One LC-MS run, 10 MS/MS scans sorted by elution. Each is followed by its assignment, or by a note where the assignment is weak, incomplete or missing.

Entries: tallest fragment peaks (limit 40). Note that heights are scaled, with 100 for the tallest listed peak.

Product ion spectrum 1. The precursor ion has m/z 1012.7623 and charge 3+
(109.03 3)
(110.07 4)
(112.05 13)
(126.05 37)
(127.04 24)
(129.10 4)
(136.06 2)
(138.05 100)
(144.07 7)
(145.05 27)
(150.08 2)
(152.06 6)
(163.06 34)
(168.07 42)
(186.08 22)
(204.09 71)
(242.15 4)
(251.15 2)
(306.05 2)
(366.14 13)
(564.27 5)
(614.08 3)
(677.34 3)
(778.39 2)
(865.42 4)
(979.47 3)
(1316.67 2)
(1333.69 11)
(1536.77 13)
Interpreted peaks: [(129.10, "y1-H2O"), (138.05, "HexNAc fragment oxonium"), (144.07, "HexNAc fragment oxonium"), (168.07, "HexNAc-2H2O oxonium"), (186.08, "HexNAc-H2O oxonium"), (204.09, "HexNAc oxonium"), (242.15, "b3"), (366.14, "HexHexNAc oxonium"), (564.27, "y5"), (677.34, "y6"), (778.39, "y7"), (865.42, "y8"), (979.47, "y9"), (1333.69, "Y0"), (1536.77, "Y1")]
Assignment: LGAINSTLSNESK, carrying an N-glycan of composition HexNAc2Hex8 (+1702.581 Da) at an undetermined site, fairly confident
Observed mass: 3035.265 Da

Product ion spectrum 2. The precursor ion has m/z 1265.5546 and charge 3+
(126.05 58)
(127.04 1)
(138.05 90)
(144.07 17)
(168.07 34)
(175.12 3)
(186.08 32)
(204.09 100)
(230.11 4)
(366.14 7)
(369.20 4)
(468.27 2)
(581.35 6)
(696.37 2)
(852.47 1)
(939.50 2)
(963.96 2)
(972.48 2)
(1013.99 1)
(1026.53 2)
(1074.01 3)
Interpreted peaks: [(138.05, "HexNAc fragment oxonium"), (144.07, "HexNAc fragment oxonium"), (168.07, "HexNAc-2H2O oxonium"), (175.12, "y1"), (186.08, "HexNAc-H2O oxonium"), (204.09, "HexNAc oxonium"), (230.11, "b2"), (366.14, "HexHexNAc oxonium"), (369.20, "y3"), (468.27, "y4"), (581.35, "y5"), (696.37, "y6"), (852.47, "y8"), (939.50, "y9"), (972.48, "Y0++"), (1026.53, "y10"), (1074.01, "Y1++")]
Assignment: TQLTC[Carbamidomethyl]SLNSSGVDIVGHR plus an N-glycan near 1851 Da; its composition is open, fairly confident
Observed mass: 3793.642 Da

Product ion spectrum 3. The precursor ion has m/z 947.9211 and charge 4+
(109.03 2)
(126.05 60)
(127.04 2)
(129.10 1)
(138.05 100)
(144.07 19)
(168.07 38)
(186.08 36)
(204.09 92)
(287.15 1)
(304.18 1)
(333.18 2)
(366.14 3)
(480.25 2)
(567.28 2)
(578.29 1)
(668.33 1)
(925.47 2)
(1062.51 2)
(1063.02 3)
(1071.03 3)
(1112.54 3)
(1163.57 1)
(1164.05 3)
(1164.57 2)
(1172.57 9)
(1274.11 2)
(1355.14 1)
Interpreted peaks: [(129.10, "y1-H2O"), (138.05, "HexNAc fragment oxonium"), (144.07, "HexNAc fragment oxonium"), (168.07, "HexNAc-2H2O oxonium"), (186.08, "HexNAc-H2O oxonium"), (204.09, "HexNAc oxonium"), (287.15, "b2-NH3"), (304.18, "b2"), (333.18, "y3"), (366.14, "HexHexNAc oxonium"), (480.25, "y4"), (567.28, "y5"), (578.29, "b4"), (668.33, "y6"), (925.47, "y9"), (1071.03, "Y0++"), (1172.57, "Y1++"), (1274.11, "Y2++"), (1355.14, "Y3++")]
Assignment: FRHHFYTNISGLTSFGEK, glycosylated (about 1648 Da of glycan, composition uncertain), fairly confident
Observed mass: 3787.655 Da

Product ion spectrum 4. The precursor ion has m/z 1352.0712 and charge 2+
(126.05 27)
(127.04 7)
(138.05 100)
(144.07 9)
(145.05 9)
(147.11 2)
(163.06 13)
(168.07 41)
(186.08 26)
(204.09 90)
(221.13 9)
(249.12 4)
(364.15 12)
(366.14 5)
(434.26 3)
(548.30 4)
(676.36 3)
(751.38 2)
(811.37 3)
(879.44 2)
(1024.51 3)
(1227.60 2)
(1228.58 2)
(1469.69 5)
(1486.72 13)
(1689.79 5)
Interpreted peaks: [(138.05, "HexNAc fragment oxonium"), (144.07, "HexNAc fragment oxonium"), (147.11, "y1"), (168.07, "HexNAc-2H2O oxonium"), (186.08, "HexNAc-H2O oxonium"), (204.09, "HexNAc oxonium"), (221.13, "a2"), (249.12, "b2"), (364.15, "b3"), (366.14, "HexHexNAc oxonium"), (434.26, "y4"), (548.30, "y5"), (676.36, "y6"), (811.37, "b7"), (1024.51, "y9"), (1486.72, "Y0"), (1689.79, "Y1")]
Assignment: TFDVSNFQN[Glycan:HexNAc2Hex5]SSIK, fairly confident
Explained intensity: 83%; Observed mass: 2702.128 Da; Order taken from the database: T1-F2, S5-F7, S10-I12

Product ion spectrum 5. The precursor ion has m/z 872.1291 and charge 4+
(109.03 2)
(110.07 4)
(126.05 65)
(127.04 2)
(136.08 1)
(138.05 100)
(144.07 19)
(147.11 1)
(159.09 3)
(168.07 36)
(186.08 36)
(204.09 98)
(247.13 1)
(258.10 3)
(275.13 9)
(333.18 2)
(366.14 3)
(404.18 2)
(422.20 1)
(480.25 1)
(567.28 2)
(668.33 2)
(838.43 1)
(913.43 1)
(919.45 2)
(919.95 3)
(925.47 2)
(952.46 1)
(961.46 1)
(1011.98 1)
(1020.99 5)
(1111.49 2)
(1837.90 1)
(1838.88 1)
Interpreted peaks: [(110.07, "immonium H"), (136.08, "immonium Y"), (138.05, "HexNAc fragment oxonium"), (144.07, "HexNAc fragment oxonium"), (147.11, "y1"), (168.07, "HexNAc-2H2O oxonium"), (186.08, "HexNAc-H2O oxonium"), (204.09, "HexNAc oxonium"), (247.13, "a2"), (275.13, "b2"), (333.18, "y3"), (366.14, "HexHexNAc oxonium"), (404.18, "b3-H2O"), (422.20, "b3"), (480.25, "y4"), (567.28, "y5"), (668.33, "y6"), (838.43, "y8"), (913.43, "b7"), (919.45, "Y0++"), (919.95, "Y0++ iso1"), (925.47, "y9"), (1020.99, "Y1++"), (1837.90, "Y0")]
Assignment: HHFYTNISGLTSFGEK, glycosylated (about 1648 Da of glycan, composition uncertain), fairly confident
Observed mass: 3484.487 Da

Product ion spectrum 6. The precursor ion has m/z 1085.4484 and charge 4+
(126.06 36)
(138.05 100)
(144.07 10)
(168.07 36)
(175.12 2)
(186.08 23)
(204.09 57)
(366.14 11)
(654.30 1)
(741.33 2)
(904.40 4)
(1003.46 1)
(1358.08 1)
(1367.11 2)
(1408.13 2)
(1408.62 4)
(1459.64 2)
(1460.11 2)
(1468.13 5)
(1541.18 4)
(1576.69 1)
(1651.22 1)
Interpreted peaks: [(138.05, "HexNAc fragment oxonium"), (144.07, "HexNAc fragment oxonium"), (168.07, "HexNAc-2H2O oxonium"), (175.12, "y1"), (186.08, "HexNAc-H2O oxonium"), (204.09, "HexNAc oxonium"), (366.14, "HexHexNAc oxonium"), (654.30, "y5"), (741.33, "y6"), (904.40, "y7"), (1468.13, "Y1++"), (1541.18, "Y1+Fuc++"), (1576.69, "y13")]
Assignment: RVNSSHLSC[Carbamidomethyl]DENGSWVYSTFC[Carbamidomethyl]AR with an N-glycan of composition HexNAc4Hex4Fuc1 (+1606.587 Da); the site is not settled, fairly confident
Observed mass: 4337.764 Da

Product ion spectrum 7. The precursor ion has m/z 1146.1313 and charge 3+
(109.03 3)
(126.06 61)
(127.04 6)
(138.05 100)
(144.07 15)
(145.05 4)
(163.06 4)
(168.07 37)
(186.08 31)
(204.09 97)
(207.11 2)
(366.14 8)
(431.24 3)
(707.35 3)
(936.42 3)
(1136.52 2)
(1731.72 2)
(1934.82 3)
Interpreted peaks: [(138.05, "HexNAc fragment oxonium"), (144.07, "HexNAc fragment oxonium"), (168.07, "HexNAc-2H2O oxonium"), (186.08, "HexNAc-H2O oxonium"), (204.09, "HexNAc oxonium"), (207.11, "a2"), (366.14, "HexHexNAc oxonium"), (431.24, "y3"), (707.35, "y5"), (936.42, "y7"), (1136.52, "y9"), (1731.72, "Y0"), (1934.82, "Y1")]
Assignment: SFSN[Glycan:HexNAc6Hex3]C[Carbamidomethyl]SLNDFEHFK, fairly confident
Explained intensity: 80%; Observed mass: 3435.372 Da; Order taken from the database: S1-C5, S6-L7, N8-D9, F10-E11, H12-K14

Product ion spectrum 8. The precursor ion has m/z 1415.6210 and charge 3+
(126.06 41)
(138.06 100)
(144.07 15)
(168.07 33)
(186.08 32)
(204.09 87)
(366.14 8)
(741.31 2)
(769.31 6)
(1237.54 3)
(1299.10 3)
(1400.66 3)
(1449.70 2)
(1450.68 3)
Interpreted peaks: nothing assigned
Assignment: no peptide assigned
Observed mass: 4243.841 Da

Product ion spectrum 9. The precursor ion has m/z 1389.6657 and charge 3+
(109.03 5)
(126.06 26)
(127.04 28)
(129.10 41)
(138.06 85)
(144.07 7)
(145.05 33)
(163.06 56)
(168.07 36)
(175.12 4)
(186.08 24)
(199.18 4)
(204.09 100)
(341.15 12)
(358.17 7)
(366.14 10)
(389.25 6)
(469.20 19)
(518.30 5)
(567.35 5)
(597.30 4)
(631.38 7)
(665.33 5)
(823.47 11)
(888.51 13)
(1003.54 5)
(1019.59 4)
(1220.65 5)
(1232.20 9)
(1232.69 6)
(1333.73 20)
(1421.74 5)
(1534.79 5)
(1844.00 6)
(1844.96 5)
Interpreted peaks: [(138.06, "HexNAc fragment oxonium"), (144.07, "HexNAc fragment oxonium"), (168.07, "HexNAc-2H2O oxonium"), (175.12, "y1"), (186.08, "HexNAc-H2O oxonium"), (199.18, "a2"), (204.09, "HexNAc oxonium"), (341.15, "internal PDQ"), (366.14, "HexHexNAc oxonium"), (389.25, "y3"), (469.20, "internal PDQQ"), (518.30, "y4"), (567.35, "b5"), (631.38, "y5"), (665.33, "internal PDQQPV"), (823.47, "b7"), (888.51, "y8"), (1003.54, "y9"), (1019.59, "b9"), (1232.20, "Y0++"), (1333.73, "Y1++")]
Assignment: LLKPDQQPVILTN[Glycan:HexNAc2Hex8]DSAVLEITR picked at isotope +1, fairly confident
Explained intensity: 63%; Observed mass: 4165.975 Da (M+1 peak); Order taken from the database: L1-D5, P8-V9, I10-N13, S15-V17, I20-T21

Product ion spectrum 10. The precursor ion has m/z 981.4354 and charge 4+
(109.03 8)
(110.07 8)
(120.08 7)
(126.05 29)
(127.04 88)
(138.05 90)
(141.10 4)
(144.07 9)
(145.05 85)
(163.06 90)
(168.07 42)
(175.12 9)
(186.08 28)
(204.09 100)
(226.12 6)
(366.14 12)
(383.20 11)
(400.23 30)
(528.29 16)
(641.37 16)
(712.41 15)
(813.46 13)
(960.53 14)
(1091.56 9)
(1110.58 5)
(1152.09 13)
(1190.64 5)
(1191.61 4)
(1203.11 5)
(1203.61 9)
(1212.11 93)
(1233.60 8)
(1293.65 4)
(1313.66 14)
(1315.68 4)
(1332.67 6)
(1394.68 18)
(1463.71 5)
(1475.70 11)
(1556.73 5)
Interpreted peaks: [(120.08, "immonium F"), (138.05, "HexNAc fragment oxonium"), (141.10, "a2"), (144.07, "HexNAc fragment oxonium"), (168.07, "HexNAc-2H2O oxonium"), (175.12, "y1"), (186.08, "HexNAc-H2O oxonium"), (204.09, "HexNAc oxonium"), (226.12, "internal QP"), (366.14, "HexHexNAc oxonium"), (383.20, "y3-NH3"), (400.23, "y3"), (528.29, "y4"), (641.37, "y5"), (712.41, "y6"), (813.46, "y7"), (960.53, "y8"), (1091.56, "y9"), (1110.58, "Y0++"), (1190.64, "y10"), (1212.11, "Y1++"), (1313.66, "Y2++"), (1394.68, "Y3++"), (1475.70, "Y4++"), (1556.73, "Y5++")]
Assignment: APPRN[Glycan:HexNAc2Hex8]YSMIVMFTALQPQR, fairly confident
Explained intensity: 61%; Observed mass: 3921.712 Da; Order taken from the database: A1-I9, P17-Q18

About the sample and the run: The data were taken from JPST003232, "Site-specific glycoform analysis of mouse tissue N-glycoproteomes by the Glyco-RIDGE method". Sample species: Mus musculus. Tissue proteins digested, glycopeptides enriched and desialylated (sialidase), optionally fractionated on ODS; analysed on monolithic column nanoLC with LTQ Orbitrap Velos, data-dependent HCD. Recorded for this sample: material: testis. The peptides come from proteins digested with trypsin. Mass spectrometer used: LTQ Orbitrap Velos.